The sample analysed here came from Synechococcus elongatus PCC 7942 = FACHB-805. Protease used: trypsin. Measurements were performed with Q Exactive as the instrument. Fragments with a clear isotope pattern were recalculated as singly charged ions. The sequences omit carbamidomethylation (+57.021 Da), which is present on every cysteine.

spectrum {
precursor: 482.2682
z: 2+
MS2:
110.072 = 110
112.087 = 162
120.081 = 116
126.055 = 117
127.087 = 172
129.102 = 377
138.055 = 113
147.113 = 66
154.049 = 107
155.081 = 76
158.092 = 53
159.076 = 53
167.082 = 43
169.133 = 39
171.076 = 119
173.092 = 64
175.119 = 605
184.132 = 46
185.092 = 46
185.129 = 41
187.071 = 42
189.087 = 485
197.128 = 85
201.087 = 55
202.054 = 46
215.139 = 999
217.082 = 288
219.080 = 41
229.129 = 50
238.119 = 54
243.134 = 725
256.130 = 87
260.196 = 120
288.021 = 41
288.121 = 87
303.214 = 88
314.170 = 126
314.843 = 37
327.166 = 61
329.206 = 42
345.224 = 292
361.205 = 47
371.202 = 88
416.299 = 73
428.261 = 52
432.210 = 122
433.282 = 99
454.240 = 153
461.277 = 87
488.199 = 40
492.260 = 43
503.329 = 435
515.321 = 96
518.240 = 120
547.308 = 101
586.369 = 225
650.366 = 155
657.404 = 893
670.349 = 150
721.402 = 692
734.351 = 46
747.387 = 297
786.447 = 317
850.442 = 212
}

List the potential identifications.
LEAM(ox)SIKR (0.99)

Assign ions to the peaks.
175.119 = y1, 303.214 = y2, 416.299 = y3, 503.329 = y4, 650.366 = y5, 721.402 = y6, 361.205 = y6++, 850.442 = y7, 243.134 = b2, 314.170 = b3, 158.092 = y1-NH3, 586.369 = y5-CH4SO, 657.404 = y6-CH4SO, 329.206 = y6-CH4SO++, 786.447 = y7-CH4SO, 215.139 = a2, 112.087 = immonium R-NH3